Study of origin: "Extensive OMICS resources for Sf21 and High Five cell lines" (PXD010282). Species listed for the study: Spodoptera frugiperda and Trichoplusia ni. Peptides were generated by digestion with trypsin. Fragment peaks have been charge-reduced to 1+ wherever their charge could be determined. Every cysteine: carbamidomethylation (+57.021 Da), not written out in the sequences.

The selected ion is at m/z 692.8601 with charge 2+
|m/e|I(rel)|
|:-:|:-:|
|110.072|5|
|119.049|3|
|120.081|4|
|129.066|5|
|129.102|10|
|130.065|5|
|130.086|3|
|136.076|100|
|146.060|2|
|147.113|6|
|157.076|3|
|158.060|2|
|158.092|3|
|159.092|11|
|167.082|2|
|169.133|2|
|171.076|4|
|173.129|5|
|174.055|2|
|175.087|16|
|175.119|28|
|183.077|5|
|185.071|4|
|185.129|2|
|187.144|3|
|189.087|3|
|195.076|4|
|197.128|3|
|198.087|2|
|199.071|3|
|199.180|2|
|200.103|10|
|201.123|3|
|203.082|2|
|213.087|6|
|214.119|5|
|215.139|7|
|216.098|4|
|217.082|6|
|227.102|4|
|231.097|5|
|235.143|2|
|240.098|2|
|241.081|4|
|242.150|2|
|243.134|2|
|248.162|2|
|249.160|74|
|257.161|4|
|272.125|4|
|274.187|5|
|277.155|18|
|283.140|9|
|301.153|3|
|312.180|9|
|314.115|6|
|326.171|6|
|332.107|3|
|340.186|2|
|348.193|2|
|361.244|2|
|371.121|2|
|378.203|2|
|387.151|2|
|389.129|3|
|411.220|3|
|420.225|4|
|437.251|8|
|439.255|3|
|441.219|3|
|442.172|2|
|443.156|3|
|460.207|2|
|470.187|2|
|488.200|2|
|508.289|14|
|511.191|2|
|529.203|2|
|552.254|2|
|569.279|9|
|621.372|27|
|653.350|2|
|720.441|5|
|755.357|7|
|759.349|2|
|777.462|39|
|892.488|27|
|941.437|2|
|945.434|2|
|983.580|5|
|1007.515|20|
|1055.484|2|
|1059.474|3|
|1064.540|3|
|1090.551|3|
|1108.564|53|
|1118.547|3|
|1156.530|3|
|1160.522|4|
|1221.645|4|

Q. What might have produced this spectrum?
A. YLTDDGVLAYVR - secure, 99%

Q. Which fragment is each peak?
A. 136.076 [imm Y], 249.160 [a2], 1108.564 [y10], 777.462 [y7], 175.119 [y1], 621.372 [y5], 892.488 [y8], 1007.515 [y9], 277.155 [b2], 508.289 [y4], 437.251 [y3], 215.139 [internal-LT], 217.082 [internal-TD], 720.441 [y6], 274.187 [y2], 257.161 [y2-NH3], 272.125 [internal-DGV], 1221.645 [y11], 420.225 [y3-NH3], 199.071 [internal-TD-H2O], 1090.551 [y10-H2O], 332.107 [internal-TDD], 197.128 [internal-LT-H2O], 187.144 [internal-LT-CO], 158.092 [y1-NH3], 389.129 [internal-TDDG], 189.087 [internal-TD-CO], 378.203 [b3], 348.193 [internal-LAY], 185.129 [internal-LA], 387.151 [internal-DDGV]

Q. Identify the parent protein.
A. Nicotinamide/nicotinic acid mononucleotide adenylyltransferase 3 (LOC118270344, A0A9R0DUY2, Spodoptera frugiperda), residues 236 to 247; the same sequence is also encoded elsewhere (other genes: 1).

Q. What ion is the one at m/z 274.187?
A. The peak at m/z 274.187 comes from y2, that is, the last 2 residues (VR), charge 1+.